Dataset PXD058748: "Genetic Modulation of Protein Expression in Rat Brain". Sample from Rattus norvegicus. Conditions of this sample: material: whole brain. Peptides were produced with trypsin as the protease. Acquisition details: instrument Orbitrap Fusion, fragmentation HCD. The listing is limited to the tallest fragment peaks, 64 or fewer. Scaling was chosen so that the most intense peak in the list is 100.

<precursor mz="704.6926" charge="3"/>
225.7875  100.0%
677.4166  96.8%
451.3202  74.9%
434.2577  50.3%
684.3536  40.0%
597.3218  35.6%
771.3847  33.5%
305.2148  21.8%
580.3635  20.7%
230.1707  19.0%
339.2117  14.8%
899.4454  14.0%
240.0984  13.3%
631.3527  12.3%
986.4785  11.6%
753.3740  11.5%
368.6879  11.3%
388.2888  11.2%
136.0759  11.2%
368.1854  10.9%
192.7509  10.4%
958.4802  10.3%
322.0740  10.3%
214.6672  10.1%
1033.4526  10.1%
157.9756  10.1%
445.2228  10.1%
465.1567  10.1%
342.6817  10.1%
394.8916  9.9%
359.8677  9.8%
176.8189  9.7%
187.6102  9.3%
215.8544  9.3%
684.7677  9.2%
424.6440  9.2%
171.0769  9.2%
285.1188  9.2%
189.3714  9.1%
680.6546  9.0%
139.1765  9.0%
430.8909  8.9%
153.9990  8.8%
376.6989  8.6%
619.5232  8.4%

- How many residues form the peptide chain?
  The peptide is 14 residues long.

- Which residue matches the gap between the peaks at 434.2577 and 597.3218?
  gap=163.0641; residue=tyrosine (Y); residue mass=163.0633

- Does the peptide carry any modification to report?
  Yes, list a TMTpro tag on the N-terminus and a TMTpro tag on K14.

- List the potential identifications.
  (tmtpro)-EYSSQSSTSSSPEK(tmtpro)
ID confidence: very strong, 99%

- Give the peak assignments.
  451.3202 y1
580.3635 y2
677.4166 y3
339.2117 y3^2
434.2577 b1
597.3218 b2
684.3536 b3
771.3847 b4
899.4454 b5
986.4785 b6
753.3740 b4-H2O
958.4802 a6
136.0759 Imm-Y
305.2148 intact tag

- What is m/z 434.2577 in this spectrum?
  The peak at m/z 434.2577 is the ion b1, which here means the first residue (E), charge 1+.

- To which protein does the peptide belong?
  Ankyrin 3 (Ank3, A0ABK0M8U1), residues 2574 to 2587.

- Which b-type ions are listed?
  b1, b2, b3, b4, b5 and b6.

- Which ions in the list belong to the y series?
  y1, y2 and y3.